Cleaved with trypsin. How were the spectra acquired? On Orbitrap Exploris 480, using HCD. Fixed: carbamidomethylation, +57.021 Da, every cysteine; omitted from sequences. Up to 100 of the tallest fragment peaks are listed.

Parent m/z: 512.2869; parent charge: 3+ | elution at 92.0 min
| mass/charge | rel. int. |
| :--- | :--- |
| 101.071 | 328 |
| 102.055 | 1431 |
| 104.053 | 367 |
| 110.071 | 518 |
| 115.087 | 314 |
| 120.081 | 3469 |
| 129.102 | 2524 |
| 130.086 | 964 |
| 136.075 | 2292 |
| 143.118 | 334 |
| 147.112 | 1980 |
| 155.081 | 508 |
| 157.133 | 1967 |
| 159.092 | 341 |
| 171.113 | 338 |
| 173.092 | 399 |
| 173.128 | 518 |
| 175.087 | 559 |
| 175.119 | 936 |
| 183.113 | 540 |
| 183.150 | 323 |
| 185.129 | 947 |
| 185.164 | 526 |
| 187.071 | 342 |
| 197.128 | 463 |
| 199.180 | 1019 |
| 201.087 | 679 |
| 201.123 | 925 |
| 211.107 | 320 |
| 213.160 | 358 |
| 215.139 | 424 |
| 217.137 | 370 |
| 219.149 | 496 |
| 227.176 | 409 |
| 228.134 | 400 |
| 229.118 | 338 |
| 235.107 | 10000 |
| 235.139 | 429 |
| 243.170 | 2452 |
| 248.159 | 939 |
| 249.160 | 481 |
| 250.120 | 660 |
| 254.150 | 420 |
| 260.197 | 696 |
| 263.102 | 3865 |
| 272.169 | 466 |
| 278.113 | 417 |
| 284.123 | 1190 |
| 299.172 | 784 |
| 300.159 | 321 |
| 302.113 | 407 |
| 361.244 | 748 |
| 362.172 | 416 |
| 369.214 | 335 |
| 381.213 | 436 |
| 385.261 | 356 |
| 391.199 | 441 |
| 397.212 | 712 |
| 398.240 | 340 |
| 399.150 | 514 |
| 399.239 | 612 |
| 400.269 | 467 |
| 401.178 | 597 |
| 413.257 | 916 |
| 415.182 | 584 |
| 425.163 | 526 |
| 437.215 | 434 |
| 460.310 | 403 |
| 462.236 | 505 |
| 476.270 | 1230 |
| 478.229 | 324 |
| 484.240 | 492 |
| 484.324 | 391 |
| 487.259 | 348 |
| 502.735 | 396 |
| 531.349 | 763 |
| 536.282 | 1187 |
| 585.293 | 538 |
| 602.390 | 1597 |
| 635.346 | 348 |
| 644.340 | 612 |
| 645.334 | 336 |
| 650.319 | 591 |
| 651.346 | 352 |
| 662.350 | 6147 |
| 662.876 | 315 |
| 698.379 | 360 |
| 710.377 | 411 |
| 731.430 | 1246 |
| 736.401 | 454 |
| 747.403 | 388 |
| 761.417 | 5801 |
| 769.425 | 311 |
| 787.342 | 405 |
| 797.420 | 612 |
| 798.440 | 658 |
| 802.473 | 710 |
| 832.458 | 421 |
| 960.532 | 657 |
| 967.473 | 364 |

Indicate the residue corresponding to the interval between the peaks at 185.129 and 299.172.
Observed difference: 114.043. Matching residue: asparagine (N). Residue mass: 114.043.

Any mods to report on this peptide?
No, none to report.

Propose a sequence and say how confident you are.
ALNYISAAEAASLIK, 0.99

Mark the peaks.
| m/z | ion |
|---|---|
| 102.055 | imm(E) |
| 129.102 | y1-18 |
| 130.086 | y1-17 |
| 136.075 | imm(Y) |
| 147.112 | y1 |
| 157.133 | a2 |
| 185.129 | b2 |
| 243.170 | y2-17 |
| 260.197 | y2 |
| 299.172 | b3 |
| 391.199 | LNY internal |
| 460.310 | y4 |
| 462.236 | b4 |
| 478.229 | NYIS internal |
| 531.349 | y5 |
| 602.390 | y6 |
| 644.340 | b6-18 |
| 662.350 | b6 |
| 731.430 | y7 |
| 802.473 | y8 |
| 960.532 | y10 |
Probably mixed in: DFVWDLTK, 2+, precursor 512.26. Ions: y2 248.159, b2 263.102, y3 361.244, b3 362.172, y4 476.270, y6 761.417